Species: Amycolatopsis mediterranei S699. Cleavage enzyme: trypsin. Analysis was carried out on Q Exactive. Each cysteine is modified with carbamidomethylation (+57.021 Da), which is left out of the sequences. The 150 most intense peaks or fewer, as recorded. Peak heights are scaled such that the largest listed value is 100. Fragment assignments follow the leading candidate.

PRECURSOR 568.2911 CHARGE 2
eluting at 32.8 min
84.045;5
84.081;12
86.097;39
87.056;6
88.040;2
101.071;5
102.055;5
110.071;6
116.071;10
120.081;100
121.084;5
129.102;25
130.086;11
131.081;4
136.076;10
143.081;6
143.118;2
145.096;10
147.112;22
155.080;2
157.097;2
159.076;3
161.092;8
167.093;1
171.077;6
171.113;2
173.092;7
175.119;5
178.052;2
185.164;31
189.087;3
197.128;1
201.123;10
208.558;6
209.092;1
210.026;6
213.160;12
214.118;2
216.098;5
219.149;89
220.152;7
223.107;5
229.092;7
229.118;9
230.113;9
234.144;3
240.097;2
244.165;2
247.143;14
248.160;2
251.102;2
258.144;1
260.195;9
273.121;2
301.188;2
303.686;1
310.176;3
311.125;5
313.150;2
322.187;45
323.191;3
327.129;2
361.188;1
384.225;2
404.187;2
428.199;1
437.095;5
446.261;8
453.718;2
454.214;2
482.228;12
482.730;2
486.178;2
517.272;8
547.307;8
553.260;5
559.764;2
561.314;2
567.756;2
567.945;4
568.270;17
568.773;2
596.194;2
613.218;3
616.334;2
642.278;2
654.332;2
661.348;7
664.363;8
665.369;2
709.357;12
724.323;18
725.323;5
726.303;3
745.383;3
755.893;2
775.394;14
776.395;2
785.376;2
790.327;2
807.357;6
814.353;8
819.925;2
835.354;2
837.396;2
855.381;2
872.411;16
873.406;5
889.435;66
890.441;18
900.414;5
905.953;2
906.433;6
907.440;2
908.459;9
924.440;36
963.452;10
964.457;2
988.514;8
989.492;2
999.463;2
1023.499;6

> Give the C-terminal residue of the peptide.
Lysine (K)

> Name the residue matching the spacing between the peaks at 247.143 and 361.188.
Difference 114.045, in line with asparagine (N) (residue mass 114.043).

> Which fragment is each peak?
147.112 y(1) +K, 260.195 y(2) +I, 446.261 y(4) +GE, 547.307 y(5) +T, 661.348 y(6) +N, 775.394 y(7) +N, 889.435 y(8) +N, 247.143 b(2) +FV, 361.188 b(3) +N, 129.102 y(1)-H2O, 130.086 y(1)-NH3, 872.411 y(8)-NH3, 219.149 a(2), 131.081 internal-TG-CO, 159.076 internal-TG, 214.118 internal-VN, 216.098 internal-NT, 229.092 internal-NN, 273.121 internal-NTG, 84.045 imm E-H2O, 84.081 imm K-NH3, 86.097 imm L/I, 87.056 imm N, 102.055 imm E, 120.081 imm F, 121.084 imm F 13C, 220.152 a(2) 13C, 776.395 y(7) 13C, 890.441 y(8) 13C

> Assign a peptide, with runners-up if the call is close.
1. FVNNNTGEIK [99%]

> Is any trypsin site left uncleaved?
Zero missed sites.

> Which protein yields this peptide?
DNA-directed RNA polymerase subunit beta (rpoB, Q9L637), residues 132 to 141.